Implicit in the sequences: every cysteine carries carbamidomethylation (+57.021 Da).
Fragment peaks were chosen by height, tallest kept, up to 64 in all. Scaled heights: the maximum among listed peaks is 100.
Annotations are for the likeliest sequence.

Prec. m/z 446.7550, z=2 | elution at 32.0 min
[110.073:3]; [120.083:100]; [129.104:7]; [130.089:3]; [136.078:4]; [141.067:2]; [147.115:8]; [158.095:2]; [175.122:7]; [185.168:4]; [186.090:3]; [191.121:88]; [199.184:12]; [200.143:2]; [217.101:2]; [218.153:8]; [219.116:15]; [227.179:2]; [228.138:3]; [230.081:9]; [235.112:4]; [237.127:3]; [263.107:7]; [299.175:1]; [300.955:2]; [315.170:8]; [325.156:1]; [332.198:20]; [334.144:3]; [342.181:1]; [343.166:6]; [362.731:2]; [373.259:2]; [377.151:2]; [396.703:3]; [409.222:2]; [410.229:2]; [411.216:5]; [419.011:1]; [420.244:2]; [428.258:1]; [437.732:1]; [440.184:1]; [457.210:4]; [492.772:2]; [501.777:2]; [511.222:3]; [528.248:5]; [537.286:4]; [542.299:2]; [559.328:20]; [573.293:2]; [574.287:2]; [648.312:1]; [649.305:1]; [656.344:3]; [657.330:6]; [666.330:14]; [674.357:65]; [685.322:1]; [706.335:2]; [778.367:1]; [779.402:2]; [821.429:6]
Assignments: 175.12: y1; 537.29: y4; 666.33: y5; 227.18: b2; 158.10: y1-NH3; 649.31: y5-NH3; 325.16: y5-NH3++; 199.18: a2; 136.08: Y immonium
Interpretation: LIEAYQR
Estimated probability: 0.50
Competing matches: LLENTFR, probability 0.10
Precursor neutral mass: 891.495 Da

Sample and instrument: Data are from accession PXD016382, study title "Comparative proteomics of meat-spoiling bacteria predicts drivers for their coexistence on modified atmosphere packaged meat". Sample details: material: bacterial cells; medium: meat simulation medium; time: exponential growth phase. Proteolysis was carried out with trypsin. The instrument was Q Exactive HF-X, and the fragmentation method was HCD.